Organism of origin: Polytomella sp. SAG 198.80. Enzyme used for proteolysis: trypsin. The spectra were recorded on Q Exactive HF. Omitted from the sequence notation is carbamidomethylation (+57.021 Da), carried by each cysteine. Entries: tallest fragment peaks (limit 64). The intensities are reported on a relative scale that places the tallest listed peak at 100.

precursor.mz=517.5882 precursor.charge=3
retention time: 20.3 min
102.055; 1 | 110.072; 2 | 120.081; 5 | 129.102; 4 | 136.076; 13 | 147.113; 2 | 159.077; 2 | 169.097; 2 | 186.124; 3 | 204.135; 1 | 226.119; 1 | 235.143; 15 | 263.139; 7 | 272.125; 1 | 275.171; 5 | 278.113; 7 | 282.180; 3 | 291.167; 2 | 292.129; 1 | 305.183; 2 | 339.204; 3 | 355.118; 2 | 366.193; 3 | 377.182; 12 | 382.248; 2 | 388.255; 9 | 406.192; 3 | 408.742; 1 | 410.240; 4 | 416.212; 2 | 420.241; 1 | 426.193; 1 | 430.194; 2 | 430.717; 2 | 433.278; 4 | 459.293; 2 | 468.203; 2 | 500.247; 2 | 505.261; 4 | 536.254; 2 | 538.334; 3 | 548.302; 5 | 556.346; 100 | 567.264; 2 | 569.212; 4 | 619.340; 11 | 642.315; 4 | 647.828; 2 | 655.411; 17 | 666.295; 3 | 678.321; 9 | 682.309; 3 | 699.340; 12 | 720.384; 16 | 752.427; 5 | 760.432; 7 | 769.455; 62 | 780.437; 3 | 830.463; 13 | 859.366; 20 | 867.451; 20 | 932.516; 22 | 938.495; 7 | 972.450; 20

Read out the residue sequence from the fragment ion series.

Given a precursor m/z of 517.5882 and a charge of 3+, the neutral mass equals 1549.743 Da.

The y series is read from the C-terminus and starts from water plus a proton (19.018):
y1 147.113: +128.095 = K
y2 204.135: +57.022 = G
y3 305.183: +101.048 = T
y4 433.278: +128.095 = K
y5 548.302: +115.024 = D
y6 619.340: +71.038 = A
y7 720.384: +101.044 = T
y8 867.451: +147.067 = F
y9 938.495: +71.044 = A
From the final y ion to the full peptide (MH+): 612.26 = a stretch that the mass alone does not identify

The steps fix (612.26 Da)AFTADKTGK, where a mass stands for residues that they leave open.

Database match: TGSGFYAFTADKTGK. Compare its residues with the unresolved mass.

TGSGFY accounts for the 612.26 gap (calc. 612.254).
Peptide mass: 1549.741 Da (calculated).

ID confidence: very high
Peak annotations:
147.113 → y1 +K
204.135 → y2 +G
305.183 → y3 +T
433.278 → y4 +K
548.302 → y5 +D
619.340 → y6 +A
720.384 → y7 +T
867.451 → y8 +F
938.495 → y9 +A
159.077 → b2 +TG
129.102 → y1-H2O
186.124 → y2-H2O
666.295 → b7-H2O
120.081 → imm F
136.076 → imm Y